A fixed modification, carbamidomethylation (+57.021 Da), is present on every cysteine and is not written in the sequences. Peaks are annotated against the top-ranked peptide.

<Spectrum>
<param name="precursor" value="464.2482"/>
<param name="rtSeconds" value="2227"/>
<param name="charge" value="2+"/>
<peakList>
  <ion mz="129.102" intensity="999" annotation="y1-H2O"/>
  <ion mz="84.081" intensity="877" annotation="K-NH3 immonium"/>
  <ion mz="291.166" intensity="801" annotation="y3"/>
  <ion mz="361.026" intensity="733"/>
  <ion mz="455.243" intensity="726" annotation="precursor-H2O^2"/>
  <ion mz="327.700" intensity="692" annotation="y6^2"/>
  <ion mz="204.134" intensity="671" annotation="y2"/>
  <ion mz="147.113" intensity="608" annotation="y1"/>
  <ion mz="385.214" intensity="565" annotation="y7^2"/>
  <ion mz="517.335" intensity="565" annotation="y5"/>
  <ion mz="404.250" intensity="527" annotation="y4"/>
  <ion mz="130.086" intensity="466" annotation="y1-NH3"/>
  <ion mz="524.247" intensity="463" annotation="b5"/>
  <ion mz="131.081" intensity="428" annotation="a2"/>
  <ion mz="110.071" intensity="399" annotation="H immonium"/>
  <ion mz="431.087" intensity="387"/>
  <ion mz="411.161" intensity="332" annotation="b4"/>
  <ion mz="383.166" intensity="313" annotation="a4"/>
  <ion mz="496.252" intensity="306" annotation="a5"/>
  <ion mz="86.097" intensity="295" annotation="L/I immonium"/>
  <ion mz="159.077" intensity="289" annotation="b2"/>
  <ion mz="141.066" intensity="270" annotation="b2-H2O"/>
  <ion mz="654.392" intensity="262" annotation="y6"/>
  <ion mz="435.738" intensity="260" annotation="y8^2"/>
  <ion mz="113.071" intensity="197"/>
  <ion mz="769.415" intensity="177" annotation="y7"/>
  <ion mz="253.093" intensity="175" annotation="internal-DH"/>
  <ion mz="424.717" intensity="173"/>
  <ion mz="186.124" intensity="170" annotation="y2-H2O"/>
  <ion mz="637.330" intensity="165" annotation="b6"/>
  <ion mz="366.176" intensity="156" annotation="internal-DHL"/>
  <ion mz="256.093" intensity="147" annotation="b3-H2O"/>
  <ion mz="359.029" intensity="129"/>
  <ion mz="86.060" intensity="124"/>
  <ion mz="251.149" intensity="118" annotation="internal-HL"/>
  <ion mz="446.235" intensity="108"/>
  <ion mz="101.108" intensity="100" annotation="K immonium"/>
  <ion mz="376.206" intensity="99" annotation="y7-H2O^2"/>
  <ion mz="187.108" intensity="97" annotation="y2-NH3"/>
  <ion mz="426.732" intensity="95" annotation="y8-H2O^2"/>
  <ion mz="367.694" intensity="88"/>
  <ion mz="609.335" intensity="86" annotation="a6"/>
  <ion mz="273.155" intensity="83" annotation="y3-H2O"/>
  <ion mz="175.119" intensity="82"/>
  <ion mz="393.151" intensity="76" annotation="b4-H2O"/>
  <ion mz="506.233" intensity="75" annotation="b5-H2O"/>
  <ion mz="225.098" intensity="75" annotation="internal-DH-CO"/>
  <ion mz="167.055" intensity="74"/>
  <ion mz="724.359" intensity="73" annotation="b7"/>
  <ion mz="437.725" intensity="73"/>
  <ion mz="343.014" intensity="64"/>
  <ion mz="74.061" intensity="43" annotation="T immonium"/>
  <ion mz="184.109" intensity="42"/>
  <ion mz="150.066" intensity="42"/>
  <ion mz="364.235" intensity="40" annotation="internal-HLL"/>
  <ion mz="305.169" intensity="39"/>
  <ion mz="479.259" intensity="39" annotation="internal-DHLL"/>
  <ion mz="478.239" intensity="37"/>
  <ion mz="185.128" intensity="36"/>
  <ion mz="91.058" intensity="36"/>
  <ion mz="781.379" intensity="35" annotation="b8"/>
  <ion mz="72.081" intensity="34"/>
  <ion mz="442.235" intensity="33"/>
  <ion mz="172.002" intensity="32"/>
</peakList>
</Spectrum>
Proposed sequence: GTDHLLSGK [0.99]
Modified residues: none | Monoisotopic mass: 926.4821 Da | Intensity explained: 84% | Bonds covered: 8 of 8 | Source protein: Adenosylhomocysteinase (ahcY, Q9I685) | Location: 214-222 | Residues the ladder does not order: none

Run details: Material from Pseudomonas aeruginosa PAO1 was analysed. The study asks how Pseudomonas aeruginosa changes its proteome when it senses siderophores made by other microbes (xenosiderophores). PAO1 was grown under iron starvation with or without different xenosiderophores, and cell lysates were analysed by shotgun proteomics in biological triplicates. Recorded for this sample: strain: PAO1; material: cell lysate; medium: iron-starvation medium. Protease for the digest: trypsin. What were the spectra measured on? Q Exactive.